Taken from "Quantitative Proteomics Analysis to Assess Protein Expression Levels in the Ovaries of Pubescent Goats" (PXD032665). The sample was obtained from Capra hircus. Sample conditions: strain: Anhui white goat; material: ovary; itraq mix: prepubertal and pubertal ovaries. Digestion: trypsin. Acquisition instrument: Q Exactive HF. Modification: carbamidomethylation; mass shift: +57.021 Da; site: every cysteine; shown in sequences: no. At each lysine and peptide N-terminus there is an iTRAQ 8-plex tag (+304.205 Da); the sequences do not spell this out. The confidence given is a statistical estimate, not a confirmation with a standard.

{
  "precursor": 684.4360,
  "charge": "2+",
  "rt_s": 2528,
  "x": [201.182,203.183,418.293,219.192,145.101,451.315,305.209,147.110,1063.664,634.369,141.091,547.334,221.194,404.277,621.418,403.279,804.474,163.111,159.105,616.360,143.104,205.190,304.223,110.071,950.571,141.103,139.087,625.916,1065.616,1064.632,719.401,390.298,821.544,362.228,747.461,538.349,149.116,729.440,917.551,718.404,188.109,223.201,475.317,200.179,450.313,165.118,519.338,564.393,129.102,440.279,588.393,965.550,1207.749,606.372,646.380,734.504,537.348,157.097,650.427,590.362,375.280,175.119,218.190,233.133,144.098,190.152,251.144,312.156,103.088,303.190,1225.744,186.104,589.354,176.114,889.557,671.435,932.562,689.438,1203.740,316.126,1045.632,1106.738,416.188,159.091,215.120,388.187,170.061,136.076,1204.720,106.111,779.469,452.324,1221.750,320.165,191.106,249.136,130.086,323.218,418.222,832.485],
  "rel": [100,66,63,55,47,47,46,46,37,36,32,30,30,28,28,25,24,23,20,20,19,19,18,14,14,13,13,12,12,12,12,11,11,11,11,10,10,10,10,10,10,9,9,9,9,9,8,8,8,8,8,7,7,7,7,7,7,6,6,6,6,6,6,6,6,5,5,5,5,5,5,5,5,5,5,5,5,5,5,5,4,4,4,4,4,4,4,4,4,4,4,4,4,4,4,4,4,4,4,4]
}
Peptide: IESIGLK (confidence 50%); else IESLGIK (confidence 50%)
Explained peaks, assuming the first:
- cleaved tag, 305.209
- a1, 390.298
- b1, 418.293
- y1, 451.315
- a2, 519.338
- b2, 547.334
- y2, 564.393
- a3, 606.372
- b3-H2O, 616.360
- y3, 621.418
- b3, 634.369
- b4-H2O, 729.440
- y4, 734.504
- b4, 747.461
- b5, 804.474
- y5, 821.544
- a6, 889.557
- b6, 917.551
- y6-H2O, 932.562
- y6, 950.571